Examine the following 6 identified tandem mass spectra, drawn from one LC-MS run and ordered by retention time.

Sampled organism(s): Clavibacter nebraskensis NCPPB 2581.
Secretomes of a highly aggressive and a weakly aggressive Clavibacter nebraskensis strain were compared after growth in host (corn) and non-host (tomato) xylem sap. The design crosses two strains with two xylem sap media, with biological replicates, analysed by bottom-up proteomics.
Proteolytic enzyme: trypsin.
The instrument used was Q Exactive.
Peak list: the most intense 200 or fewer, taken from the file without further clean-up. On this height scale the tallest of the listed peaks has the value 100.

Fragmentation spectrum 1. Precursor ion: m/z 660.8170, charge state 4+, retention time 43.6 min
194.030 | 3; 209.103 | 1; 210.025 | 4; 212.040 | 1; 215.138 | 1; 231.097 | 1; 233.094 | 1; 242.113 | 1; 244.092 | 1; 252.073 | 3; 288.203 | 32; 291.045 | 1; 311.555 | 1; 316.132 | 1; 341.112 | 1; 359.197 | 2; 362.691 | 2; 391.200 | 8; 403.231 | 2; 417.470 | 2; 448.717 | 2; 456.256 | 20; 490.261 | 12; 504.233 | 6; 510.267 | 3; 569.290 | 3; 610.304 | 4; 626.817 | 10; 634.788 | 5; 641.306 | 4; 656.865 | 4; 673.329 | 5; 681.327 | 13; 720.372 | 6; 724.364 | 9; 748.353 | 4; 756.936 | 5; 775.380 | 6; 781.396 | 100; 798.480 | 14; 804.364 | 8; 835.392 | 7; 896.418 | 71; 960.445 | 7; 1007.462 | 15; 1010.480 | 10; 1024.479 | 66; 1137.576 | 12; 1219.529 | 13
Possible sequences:
1. GLMTTVHAYTADQNLQDGPHSDLR: 90%
What each peak is: 288.203 = y2; 403.231 = y3; 490.261 = y4; 724.364 = y6; 362.691 = y6 2+; 781.396 = y7; 391.200 = y7 2+; 896.418 = y8; 448.717 = y8 2+; 1024.479 = y9; 1137.576 = y10; 569.290 = y10 2+; 1007.462 = b19 2+; 610.304 = y5-NH3; 504.233 = y9-NH3 2+; 681.327 = y12-H2O 2+; 1010.480 = y18-H2O 2+; 209.103 = internal HA; 233.094 = internal MT; 244.092 = internal DQ

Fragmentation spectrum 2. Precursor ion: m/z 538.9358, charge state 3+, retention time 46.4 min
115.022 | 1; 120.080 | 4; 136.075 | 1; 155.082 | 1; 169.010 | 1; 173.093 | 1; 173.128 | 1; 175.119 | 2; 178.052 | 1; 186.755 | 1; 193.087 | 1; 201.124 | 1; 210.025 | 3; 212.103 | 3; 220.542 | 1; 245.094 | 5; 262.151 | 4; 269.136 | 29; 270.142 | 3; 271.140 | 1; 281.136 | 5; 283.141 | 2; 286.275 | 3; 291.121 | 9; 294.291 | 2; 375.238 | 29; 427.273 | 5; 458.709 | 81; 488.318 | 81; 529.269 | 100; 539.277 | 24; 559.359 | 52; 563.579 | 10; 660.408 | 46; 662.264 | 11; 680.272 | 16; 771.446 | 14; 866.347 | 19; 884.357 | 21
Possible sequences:
1. TPYM[+15.9949]GGGFGATALLSR: 99%
What each peak is: 175.119 = y1; 262.151 = y2; 375.238 = y3; 488.318 = y4; 559.359 = y5; 660.408 = y6; 680.272 = b7; 884.357 = b9; 771.446 = y8-NH3; 662.264 = b7-H2O; 866.347 = b9-H2O; 155.082 = internal AT-H2O; 173.093 = internal AT; 173.128 = internal LS-CO; 201.124 = internal LS; 120.080 = imm F; 136.075 = imm Y

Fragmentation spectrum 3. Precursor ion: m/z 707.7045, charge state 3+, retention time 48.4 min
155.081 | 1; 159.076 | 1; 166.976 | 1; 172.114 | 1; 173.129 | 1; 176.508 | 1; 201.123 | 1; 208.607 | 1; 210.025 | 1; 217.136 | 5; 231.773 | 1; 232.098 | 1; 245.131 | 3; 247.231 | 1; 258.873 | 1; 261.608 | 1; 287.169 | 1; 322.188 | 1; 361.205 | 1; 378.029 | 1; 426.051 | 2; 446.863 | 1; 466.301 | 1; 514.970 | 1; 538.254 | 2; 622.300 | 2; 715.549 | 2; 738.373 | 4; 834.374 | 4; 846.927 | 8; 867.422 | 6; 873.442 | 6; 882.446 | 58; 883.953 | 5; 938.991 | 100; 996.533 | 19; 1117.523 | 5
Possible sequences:
1. MLIAQRPTLTEESISEFR: 90%
What each peak is: 322.188 = y2; 538.254 = y4; 738.373 = y6; 867.422 = y7; 846.927 = y14 2+; 882.446 = y15 2+; 938.991 = y16 2+; 245.131 = b2; 873.442 = y15-H2O 2+; 217.136 = a2; 173.129 = internal SI-CO; 201.123 = internal SI

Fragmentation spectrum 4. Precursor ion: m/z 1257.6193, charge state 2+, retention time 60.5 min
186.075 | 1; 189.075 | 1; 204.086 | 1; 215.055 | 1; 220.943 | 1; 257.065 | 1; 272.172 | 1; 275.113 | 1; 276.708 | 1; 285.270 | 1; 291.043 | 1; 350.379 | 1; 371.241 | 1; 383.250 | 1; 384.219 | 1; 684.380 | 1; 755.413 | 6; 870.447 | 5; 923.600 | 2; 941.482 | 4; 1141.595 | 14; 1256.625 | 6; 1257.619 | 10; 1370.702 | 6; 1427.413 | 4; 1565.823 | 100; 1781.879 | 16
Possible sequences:
1. MVGTASWTDPVLDSLADANAQVPR: 90%
What each peak is: 272.172 = y2; 371.241 = y3; 684.380 = y6; 755.413 = y7; 870.447 = y8; 941.482 = y9; 1141.595 = y11; 1565.823 = y15; 1781.879 = y17; 1257.619 = p 2+

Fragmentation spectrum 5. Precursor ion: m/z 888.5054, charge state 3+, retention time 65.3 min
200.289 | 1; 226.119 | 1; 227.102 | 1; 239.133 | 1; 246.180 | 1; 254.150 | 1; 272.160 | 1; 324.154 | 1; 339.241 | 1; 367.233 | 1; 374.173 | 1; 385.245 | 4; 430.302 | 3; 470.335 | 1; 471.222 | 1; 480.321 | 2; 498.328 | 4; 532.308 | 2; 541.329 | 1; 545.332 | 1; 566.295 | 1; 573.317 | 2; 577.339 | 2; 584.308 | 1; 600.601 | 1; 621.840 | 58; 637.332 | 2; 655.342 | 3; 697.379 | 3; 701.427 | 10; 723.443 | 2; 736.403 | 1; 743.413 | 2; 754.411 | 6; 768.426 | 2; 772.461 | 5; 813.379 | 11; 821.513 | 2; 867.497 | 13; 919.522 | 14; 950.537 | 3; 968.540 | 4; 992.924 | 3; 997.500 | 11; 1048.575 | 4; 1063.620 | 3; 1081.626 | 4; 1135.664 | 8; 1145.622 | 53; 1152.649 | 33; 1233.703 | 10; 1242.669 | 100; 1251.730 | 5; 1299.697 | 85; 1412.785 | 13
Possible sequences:
1. IGTILPQTGSLAVLGPPEFAGVDLAVK: 99%
What each peak is: 246.180 = y2; 430.302 = y4; 545.332 = y5; 701.427 = y7; 772.461 = y8; 919.522 = y9; 1048.575 = y10; 1145.622 = y11; 573.317 = y11 2+; 1242.669 = y12; 621.840 = y12 2+; 1299.697 = y13; 1412.785 = y14; 272.160 = b3; 385.245 = b4; 498.328 = b5; 723.443 = b7; 968.540 = b10; 1081.626 = b11; 1152.649 = b12; 1251.730 = b13; 254.150 = b3-H2O; 367.233 = b4-H2O; 480.321 = b5-H2O; 950.537 = b10-H2O; 1063.620 = b11-H2O; 1233.703 = b13-H2O; 470.335 = a5; 226.119 = internal PQ; 227.102 = internal PE; 324.154 = internal PPE; 374.173 = internal PEF; 471.222 = internal PPEF; 584.308 = internal PQTGSL

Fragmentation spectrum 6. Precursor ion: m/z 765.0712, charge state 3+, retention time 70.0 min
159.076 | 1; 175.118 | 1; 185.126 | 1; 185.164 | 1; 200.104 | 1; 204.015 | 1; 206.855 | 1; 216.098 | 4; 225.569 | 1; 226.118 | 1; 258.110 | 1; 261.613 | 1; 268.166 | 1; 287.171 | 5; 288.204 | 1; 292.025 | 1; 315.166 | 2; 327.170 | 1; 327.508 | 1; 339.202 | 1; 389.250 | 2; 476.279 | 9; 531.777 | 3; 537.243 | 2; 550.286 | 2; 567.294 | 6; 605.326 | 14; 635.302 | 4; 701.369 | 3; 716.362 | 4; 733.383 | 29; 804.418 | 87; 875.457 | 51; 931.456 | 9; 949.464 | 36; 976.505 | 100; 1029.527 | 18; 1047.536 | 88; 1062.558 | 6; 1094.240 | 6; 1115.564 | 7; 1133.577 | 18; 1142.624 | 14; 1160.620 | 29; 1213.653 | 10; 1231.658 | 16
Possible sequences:
1. SAGVSDYGLVIALATAAQESTLR: 99%
What each peak is: 175.118 = y1; 288.204 = y2; 389.250 = y3; 476.279 = y4; 605.326 = y5; 733.383 = y6; 804.418 = y7; 875.457 = y8; 976.505 = y9; 1047.536 = y10; 1160.620 = y11; 1231.658 = y12; 159.076 = b2; 216.098 = b3; 315.166 = b4; 949.464 = b10; 1062.558 = b11; 1133.577 = b12; 716.362 = y6-NH3; 1029.527 = y10-H2O; 1142.624 = y11-H2O; 1213.653 = y12-H2O; 931.456 = b10-H2O; 1115.564 = b12-H2O; 287.171 = a4; 185.126 = internal IA; 200.104 = internal AQ; 258.110 = internal QE